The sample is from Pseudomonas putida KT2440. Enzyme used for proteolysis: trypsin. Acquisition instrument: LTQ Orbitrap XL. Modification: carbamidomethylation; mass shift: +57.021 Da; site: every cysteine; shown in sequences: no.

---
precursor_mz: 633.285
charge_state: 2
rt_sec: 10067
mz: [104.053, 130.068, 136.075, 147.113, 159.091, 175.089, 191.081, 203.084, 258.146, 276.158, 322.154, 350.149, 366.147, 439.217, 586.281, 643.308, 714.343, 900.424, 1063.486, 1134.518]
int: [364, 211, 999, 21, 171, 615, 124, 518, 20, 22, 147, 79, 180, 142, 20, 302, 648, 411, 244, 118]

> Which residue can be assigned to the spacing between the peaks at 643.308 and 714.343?
They sit 71.035 apart, and that matches alanine (A) (residue mass 71.037).

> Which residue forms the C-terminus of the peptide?
K, lysine.

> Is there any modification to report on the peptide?
Negative.

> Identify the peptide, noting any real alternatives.
MAYWAGFYEK (almost certain, 99%)

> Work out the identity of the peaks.
104.053 -> imm(M), 136.075 -> imm(Y), 147.113 -> y1, 159.091 -> imm(W), 175.089 -> a2, 203.084 -> b2, 258.146 -> y2-H2O, 276.158 -> y2, 322.154 -> y5++, 350.149 -> internal-YW, 366.147 -> b3, 439.217 -> y3, 586.281 -> y4, 643.308 -> y5, 714.343 -> y6, 900.424 -> y7, 1063.486 -> y8, 1134.518 -> y9

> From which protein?
4-hydroxyphenylpyruvate dioxygenase (hpd, Q88HC7), residues 172 to 181.

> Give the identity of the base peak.
That's imm(Y) at m/z 136.075, in other words the immonium ion of tyrosine.

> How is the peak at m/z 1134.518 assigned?
At m/z 1134.518 the ion is y9, which denotes the last 9 residues (AYWAGFYEK), charge 1+.